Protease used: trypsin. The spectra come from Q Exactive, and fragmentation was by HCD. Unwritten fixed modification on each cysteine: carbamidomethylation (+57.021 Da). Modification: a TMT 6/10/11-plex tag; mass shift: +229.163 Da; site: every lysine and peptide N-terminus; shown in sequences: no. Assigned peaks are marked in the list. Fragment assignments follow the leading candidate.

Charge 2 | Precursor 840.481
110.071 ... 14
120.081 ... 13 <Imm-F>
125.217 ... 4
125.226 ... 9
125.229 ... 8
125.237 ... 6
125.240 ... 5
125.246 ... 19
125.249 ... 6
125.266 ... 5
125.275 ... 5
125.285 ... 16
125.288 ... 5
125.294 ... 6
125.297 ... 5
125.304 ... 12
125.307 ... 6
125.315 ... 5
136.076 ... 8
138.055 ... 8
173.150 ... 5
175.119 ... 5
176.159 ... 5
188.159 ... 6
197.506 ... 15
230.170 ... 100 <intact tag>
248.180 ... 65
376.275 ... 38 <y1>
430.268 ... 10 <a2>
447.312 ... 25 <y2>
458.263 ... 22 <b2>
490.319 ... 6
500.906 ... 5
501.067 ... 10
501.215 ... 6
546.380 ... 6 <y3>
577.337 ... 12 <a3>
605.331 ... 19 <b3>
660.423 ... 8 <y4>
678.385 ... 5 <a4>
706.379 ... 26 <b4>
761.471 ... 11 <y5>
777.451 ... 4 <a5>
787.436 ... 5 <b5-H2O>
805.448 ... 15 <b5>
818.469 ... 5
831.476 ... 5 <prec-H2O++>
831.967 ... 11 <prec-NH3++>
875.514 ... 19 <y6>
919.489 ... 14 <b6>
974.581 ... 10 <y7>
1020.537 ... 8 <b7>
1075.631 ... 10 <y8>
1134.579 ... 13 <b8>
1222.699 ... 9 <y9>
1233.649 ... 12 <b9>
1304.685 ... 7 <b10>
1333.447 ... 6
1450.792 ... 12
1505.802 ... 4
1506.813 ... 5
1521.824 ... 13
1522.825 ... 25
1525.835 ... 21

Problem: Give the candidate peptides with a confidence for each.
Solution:
1. PMFTVNTNVAK 0.99

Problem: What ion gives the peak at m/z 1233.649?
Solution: For m/z 1233.649, the assignment is b9: the first 9 residues (PMFTVNTNV), charge 1+.